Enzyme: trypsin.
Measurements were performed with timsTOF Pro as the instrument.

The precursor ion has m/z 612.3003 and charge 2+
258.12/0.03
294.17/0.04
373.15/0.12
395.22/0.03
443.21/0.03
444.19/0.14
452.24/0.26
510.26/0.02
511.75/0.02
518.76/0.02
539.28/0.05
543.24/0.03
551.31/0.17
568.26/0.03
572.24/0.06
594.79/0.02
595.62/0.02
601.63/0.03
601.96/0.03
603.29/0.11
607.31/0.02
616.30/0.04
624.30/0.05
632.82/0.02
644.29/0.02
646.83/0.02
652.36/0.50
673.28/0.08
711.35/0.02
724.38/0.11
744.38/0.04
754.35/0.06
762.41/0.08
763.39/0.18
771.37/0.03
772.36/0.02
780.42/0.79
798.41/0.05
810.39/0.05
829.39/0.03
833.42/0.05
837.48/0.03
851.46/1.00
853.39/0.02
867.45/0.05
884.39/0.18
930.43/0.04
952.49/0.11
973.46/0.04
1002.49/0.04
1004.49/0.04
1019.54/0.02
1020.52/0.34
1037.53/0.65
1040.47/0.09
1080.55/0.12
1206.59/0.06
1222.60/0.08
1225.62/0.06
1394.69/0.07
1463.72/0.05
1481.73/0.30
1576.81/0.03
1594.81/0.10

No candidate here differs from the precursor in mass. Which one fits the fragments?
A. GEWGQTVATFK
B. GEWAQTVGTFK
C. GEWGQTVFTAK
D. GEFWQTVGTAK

B, that is, GEWAQTVGTFK.

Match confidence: 99%
Fragment assignments:
258.12 WA internal
294.17 y2
373.15 b3
395.22 y3
444.19 b4
452.24 y4
510.26 y9-H2O++
551.31 y5
572.24 b5
603.29 precursor-H2O++
652.36 y6
673.28 b6
754.35 b7-H2O
762.41 y7-H2O
763.39 y7-NH3
772.36 b7
780.42 y7
829.39 b8
851.46 y8
930.43 b9
1019.54 y9-H2O
1020.52 y9-NH3
1037.53 y9